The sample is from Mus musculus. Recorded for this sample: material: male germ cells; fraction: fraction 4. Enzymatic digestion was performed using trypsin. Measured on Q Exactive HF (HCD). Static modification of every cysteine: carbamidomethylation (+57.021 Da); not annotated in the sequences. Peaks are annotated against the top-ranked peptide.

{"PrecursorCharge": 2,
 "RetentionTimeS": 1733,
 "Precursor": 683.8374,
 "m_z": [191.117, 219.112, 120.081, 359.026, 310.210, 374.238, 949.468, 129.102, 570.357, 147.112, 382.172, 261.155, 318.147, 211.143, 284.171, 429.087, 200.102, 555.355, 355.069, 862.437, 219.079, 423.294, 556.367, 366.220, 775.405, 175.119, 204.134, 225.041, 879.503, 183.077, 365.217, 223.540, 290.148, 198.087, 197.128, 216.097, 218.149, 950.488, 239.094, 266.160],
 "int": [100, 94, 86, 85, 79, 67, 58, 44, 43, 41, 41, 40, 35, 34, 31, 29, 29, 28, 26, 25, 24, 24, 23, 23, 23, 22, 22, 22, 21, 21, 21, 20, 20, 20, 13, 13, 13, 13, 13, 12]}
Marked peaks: y1 +K at 147.112 | y2 +H at 284.171 | y6 at 775.405 | y7 +S at 862.437 | y8 +S at 949.468 | b2 +AF at 219.112 | b3 +A at 290.148 | y1-H2O at 129.102 | y2-H2O at 266.160 | a2 at 191.117 | imm. F at 120.081
ID: AFAQSSSLQYHK 99%
Elemental formula: C61H91N17O19 | Theoretical neutral mass: 1365.6677 Da | Precursor error: -5.5 ppm | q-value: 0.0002 | Protein match: Predicted gene 6871 (Gm6871, L7N248) | Protein's organism: Mus musculus | Measured neutral mass: 1365.660 Da | Order not fixed by the main ion series: A1-F2, S7-Y10